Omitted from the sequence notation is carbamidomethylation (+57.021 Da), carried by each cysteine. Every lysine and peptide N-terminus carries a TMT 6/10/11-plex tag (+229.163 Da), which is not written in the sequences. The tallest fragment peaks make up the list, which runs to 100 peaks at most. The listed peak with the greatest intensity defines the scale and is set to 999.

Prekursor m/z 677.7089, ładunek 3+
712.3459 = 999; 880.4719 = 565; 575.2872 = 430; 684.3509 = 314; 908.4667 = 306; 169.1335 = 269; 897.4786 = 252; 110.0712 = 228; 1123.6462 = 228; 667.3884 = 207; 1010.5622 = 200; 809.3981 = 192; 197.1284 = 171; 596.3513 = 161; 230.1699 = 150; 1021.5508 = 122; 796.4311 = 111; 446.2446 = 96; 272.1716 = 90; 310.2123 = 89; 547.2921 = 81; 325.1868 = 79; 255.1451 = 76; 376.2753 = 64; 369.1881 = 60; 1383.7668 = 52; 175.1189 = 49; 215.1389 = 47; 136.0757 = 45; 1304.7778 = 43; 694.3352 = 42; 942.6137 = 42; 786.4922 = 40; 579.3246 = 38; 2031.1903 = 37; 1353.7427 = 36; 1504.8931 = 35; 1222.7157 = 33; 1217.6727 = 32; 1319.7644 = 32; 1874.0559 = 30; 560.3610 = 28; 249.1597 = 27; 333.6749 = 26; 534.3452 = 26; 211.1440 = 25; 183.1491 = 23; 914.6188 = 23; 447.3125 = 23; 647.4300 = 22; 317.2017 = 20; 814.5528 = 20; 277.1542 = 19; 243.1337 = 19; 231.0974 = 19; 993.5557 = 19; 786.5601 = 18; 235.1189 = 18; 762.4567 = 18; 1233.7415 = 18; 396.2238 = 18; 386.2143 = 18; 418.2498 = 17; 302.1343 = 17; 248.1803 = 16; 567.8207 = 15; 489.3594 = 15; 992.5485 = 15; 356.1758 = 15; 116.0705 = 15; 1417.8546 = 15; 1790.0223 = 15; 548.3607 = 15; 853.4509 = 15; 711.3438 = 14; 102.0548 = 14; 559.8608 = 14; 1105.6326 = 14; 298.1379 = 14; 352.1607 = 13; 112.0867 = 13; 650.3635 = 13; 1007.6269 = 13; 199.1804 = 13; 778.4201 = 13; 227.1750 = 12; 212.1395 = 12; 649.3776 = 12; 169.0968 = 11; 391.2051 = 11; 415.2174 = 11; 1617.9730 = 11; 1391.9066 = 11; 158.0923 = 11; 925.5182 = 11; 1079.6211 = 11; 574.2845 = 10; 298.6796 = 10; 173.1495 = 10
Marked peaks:
102.0548 → imm(E)
110.0712 → imm(H)
112.0867 → imm(R-NH3)
158.0923 → y1-NH3
169.0968 → internal AP
169.1335 → internal PV-CO
175.1189 → y1
183.1491 → internal PL-CO
197.1284 → internal PV
199.1804 → internal LL-CO
211.1440 → internal PL
215.1389 → internal LT
227.1750 → internal LL
230.1699 → tag ion
231.0974 → internal TE
235.1189 → internal HP
255.1451 → y2-NH3
272.1716 → y2
298.1379 → internal EAP
298.6796 → y5 2+
302.1343 → internal TEA
310.2123 → internal PVL
317.2017 → b1
325.1868 → internal PLN
369.1881 → y3-NH3
386.2143 → y3
396.2238 → internal APLN
415.2174 → internal LTEA
418.2498 → a2
446.2446 → b2
547.2921 → a3
567.8207 → b8 2+
575.2872 → b3
579.3246 → y5-NH3
596.3513 → y5
650.3635 → y6-NH3
667.3884 → y6
684.3509 → a4
694.3352 → b4-H2O
712.3459 → b4
778.4201 → y7-H2O
796.4311 → y7
809.3981 → b5
880.4719 → b14 2+
897.4786 → y8
908.4667 → b6
992.5485 → y9-H2O
993.5557 → a7
1010.5622 → y9
1021.5508 → b7
1105.6326 → y10-H2O
1123.6462 → y10
1217.6727 → b9-H2O
1222.7157 → y11
1319.7644 → y12
Candidate sequences:
* SEEHPVLLTEAPLNPR	0.99
Matched intensity: 86% | Neutral mass: 2030.105 Da | Peptide ends: one end was not made by the enzyme

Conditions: The sample material stems from Homo sapiens. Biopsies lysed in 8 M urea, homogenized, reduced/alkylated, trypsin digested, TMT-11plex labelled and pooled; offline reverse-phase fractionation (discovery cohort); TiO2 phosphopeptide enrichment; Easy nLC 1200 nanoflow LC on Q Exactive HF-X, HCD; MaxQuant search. The peptides come from proteins digested with trypsin. MS used: Q Exactive HF-X. Fragments with a clear isotope pattern were recalculated as singly charged ions.